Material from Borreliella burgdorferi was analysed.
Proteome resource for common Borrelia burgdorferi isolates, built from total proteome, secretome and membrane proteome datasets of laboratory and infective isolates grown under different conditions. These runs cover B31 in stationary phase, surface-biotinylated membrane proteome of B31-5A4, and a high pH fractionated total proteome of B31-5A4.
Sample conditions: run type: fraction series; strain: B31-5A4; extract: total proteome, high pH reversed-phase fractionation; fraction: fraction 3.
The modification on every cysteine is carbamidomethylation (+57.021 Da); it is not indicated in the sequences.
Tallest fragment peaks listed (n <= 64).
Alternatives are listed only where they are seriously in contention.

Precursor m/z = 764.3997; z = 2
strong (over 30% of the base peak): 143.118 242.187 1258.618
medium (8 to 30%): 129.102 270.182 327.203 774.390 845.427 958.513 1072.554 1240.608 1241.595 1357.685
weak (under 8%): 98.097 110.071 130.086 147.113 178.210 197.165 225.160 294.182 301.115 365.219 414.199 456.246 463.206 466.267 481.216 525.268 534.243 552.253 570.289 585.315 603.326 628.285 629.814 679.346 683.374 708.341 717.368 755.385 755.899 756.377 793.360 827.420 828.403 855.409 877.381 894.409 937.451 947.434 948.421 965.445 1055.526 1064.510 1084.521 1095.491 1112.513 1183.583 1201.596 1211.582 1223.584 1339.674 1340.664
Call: no confident match